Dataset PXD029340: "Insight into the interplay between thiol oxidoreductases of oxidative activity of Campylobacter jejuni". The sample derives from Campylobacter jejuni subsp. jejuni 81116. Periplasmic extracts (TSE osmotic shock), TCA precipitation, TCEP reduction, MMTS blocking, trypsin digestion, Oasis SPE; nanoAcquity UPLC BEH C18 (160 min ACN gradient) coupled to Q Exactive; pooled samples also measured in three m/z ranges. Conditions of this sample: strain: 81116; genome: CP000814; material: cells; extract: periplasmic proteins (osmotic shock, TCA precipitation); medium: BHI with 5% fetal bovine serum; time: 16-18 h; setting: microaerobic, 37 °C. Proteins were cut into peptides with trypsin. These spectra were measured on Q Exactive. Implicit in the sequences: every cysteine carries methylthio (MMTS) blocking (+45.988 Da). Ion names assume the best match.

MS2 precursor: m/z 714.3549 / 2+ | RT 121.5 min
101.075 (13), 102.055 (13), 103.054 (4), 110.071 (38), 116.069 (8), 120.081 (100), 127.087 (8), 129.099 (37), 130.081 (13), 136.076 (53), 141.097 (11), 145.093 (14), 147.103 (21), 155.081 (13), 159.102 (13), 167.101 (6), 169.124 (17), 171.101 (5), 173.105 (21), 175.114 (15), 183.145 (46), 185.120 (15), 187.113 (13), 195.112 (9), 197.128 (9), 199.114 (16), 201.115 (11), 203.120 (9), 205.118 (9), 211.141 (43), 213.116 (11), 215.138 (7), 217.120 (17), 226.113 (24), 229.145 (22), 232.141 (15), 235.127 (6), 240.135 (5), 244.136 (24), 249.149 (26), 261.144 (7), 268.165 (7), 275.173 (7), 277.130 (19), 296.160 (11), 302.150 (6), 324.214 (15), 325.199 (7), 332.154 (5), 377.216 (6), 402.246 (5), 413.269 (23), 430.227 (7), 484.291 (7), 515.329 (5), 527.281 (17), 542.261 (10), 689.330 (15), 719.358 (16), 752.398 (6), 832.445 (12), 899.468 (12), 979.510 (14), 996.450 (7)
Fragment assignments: 102.055 imm. E, 120.081 imm. F, 155.081 b2-H2O, 275.173 y3, 302.150 b3-H2O, 719.358 y7, 832.445 y8, 979.510 y9
Best match: TAFEFISDEIGAK - good
PTMs: none
Calculated mass: 1426.6980 Da
Error: -1.9 ppm
Intensity explained: 18%
Cleavages seen: 4 of 12
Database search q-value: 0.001
From protein: Histidine--tRNA ligase (hisS, A8FLH8)
Residues: 262-274